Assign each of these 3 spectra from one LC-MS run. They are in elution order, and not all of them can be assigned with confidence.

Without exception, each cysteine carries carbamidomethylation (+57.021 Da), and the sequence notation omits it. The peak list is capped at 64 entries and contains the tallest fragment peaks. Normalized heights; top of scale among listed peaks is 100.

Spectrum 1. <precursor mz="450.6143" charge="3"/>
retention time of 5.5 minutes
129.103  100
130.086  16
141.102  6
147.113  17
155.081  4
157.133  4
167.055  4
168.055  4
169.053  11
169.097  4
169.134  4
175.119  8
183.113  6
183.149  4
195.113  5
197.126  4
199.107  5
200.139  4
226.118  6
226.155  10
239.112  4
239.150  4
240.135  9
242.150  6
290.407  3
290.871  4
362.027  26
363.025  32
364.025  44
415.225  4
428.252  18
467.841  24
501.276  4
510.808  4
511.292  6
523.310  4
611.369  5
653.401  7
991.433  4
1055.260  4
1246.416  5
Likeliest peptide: KALQQKPKPPSK
P(correct): 90%
Mods: none
Molecular formula: C61H108N18O16
Observed mass: 1348.821 Da
Explained peaks:
y1 +K: 147.113
y4 +PPS: 428.252
y6 +PK: 653.401
y11^2: 611.369
b2 +KA: 200.139
y1-H2O: 129.103
y1-NH3: 130.086
b2-NH3: 183.113

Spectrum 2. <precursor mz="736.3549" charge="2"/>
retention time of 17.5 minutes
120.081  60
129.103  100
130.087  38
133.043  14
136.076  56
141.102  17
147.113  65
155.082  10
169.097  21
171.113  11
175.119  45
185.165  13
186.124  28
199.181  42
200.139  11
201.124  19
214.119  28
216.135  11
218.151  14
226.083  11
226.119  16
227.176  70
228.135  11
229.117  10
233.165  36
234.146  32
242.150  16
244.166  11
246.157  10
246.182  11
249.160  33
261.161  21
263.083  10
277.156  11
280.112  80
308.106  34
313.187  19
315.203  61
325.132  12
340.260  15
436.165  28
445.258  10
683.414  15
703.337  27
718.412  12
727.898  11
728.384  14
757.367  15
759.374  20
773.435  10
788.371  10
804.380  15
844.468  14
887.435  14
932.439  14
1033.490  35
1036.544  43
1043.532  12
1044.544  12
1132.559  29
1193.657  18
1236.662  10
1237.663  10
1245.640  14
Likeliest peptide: none found
Observed mass: 1470.695 Da

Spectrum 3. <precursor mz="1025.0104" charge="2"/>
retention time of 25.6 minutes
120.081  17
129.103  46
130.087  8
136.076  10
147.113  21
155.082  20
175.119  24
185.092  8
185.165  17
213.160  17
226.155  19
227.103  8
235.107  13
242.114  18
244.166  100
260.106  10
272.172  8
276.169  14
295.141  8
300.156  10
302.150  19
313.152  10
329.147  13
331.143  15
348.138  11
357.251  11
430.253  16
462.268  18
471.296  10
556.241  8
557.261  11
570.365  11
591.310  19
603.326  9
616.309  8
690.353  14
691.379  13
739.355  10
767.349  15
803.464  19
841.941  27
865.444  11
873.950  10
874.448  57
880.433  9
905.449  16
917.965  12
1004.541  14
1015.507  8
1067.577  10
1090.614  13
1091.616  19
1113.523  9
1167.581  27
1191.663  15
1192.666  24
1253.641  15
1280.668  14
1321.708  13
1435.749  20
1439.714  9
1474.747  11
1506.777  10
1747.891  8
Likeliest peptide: no peptide assigned
Observed mass: 2048.006 Da
Some peaks fit a peptide that may have been co-isolated: FSMPGFKGEGPEVDVNLPK (2+, m/z 1024.51): y1 147.113, b2 235.107, y2 244.166, y3 357.251, y4 471.296, y5 570.365, y10 1067.577, y12 1253.641

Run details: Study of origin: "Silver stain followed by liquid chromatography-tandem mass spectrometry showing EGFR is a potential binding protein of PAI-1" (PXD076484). Sample source (organism): Homo sapiens. Sample details: strain: Panc-1; material: pancreatic ductal adenocarcinoma cells; treatment: pull-down with bait Flag-PAI-1; extract: anti-Flag immunoprecipitate. Proteins were cut into peptides with trypsin. Data were collected with HCD fragmentation on Q Exactive Plus.